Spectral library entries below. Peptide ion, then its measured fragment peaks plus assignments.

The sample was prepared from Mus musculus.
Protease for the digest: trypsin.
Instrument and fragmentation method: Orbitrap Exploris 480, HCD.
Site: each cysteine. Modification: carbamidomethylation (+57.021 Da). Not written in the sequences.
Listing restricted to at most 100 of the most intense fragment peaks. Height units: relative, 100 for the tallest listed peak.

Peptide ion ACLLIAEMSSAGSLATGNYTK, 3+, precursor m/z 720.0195
110.071 <41%>; 115.086 <9%>; 120.081 <82%>; 129.066 <10%>; 129.102 <97%> = y(1)-H2O+; 130.086 <9%> = y(1)-NH3+;
133.043 <15%> = immonium C(cam); 136.075 <32%> = immonium Y; 147.077 <9%>; 147.113 <19%> = y(1)+; 157.133 <9%>; 159.077 <10%>;
159.092 <20%>; 171.076 <9%>; 171.112 <11%>; 171.149 <100%>; 173.091 <9%>; 173.128 <21%>;
175.071 <9%>; 175.119 <32%>; 185.128 <11%>; 187.107 <11%>; 199.109 <8%>; 199.145 <52%>;
199.181 <52%>; 201.087 <13%>; 201.123 <26%>; 204.080 <11%> = a(2)+; 215.048 <14%>; 227.175 <32%>;
228.175 <8%>; 229.118 <12%>; 232.075 <50%> = b(2)+; 235.108 <7%>; 240.135 <13%>; 242.115 <15%>;
243.136 <7%>; 248.160 <11%> = y(2)+; 249.159 <8%>; 254.149 <19%>; 261.161 <10%>; 270.146 <25%>;
270.182 <9%>; 272.171 <11%>; 288.157 <8%>; 306.145 <9%>; 342.203 <15%>; 345.159 <37%> = b(3)+;
369.224 <56%>; 387.205 <8%>; 402.141 <8%>; 411.225 <9%> = y(3)+; 442.285 <7%>; 458.247 <21%> = b(4)+;
468.295 <10%>; 491.281 <8%>; 514.255 <8%>; 564.248 <9%>; 571.331 <11%> = b(5)+; 582.287 <20%> = y(5)+;
605.356 <8%>; 606.315 <11%>; 628.357 <13%>; 683.335 <32%> = y(6)+; 692.298 <7%>; 693.276 <12%>;
735.427 <9%>; 754.373 <44%> = y(7)+; 765.414 <18%>; 771.414 <14%>; 794.489 <91%>; 805.387 <8%>;
806.370 <22%>; 814.470 <9%>; 816.447 <10%>; 864.480 <11%>; 867.456 <11%> = y(8)+; 878.456 <14%>;
890.418 <12%>; 909.515 <21%>; 930.490 <18%>; 934.467 <12%>; 954.485 <9%> = y(9)+; 964.403 <8%>;
965.541 <10%>; 980.503 <12%>; 1011.509 <20%> = y(10)+; 1012.932 <32%>; 1035.510 <12%>; 1077.518 <8%>;
1082.537 <8%> = y(11)+; 1095.593 <33%>; 1096.595 <38%>; 1166.557 <9%>; 1179.595 <7%>; 1208.680 <20%>;
1209.680 <28%>; 1321.768 <8%>; 1322.760 <15%>; 1469.837 <11%>
Assignment confidence: confident